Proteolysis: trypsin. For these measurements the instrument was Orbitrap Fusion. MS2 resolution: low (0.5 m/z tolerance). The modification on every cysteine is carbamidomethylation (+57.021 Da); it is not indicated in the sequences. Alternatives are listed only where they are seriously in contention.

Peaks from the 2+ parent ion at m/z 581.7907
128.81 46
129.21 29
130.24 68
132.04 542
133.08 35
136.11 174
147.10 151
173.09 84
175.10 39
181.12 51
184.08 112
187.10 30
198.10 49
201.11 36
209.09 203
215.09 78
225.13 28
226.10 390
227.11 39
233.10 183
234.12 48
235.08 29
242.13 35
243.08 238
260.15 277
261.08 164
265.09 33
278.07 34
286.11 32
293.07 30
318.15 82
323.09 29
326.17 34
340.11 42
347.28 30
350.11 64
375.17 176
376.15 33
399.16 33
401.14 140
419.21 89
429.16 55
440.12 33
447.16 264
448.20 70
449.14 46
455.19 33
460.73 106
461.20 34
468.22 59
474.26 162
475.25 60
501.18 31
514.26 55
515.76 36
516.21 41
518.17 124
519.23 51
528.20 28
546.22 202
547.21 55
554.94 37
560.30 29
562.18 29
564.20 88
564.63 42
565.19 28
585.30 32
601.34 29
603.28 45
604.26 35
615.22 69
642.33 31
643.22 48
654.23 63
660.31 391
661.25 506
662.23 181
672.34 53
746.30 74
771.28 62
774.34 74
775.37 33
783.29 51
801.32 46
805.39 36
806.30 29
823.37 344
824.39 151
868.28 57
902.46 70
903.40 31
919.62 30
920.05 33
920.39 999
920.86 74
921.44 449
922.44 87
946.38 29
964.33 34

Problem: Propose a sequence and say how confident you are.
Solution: NQPYGEVDLK - 99%

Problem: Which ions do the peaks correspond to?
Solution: imm(Y) (136.11) | y1 (147.10) | a2 (215.09) | b2-H2O (225.13) | b2-NH3 (226.10) | y2-H2O (242.13) | b2 (243.08) | y2 (260.15) | b3-NH3 (323.09) | b3 (340.11) | y3 (375.17) | y3 13C (376.15) | y8²⁺ (460.73) | y4 (474.26) | b5 (560.30) | y5-H2O (585.30) | y5 (603.28) | y6-H2O (642.33) | y6 (660.31) | a6 (661.25) | b7-NH3 (771.28) | y7-H2O (805.39) | y7 (823.37) | y7 13C (824.39) | y8-H2O (902.46) | y8 (920.39)

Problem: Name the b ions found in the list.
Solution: b2, b3 and b5.

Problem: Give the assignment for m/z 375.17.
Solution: It is y3 at m/z 375.17: the last 3 residues (DLK), charge 1+.

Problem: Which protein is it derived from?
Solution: Pyruvate/2-oxoglutarate dehydrogenase complex,dihydrolipoamide dehydrogenase (E3) component (Tery_2251, Q112U4), residues 84 to 93.

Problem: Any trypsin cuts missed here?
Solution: No missed cleavages.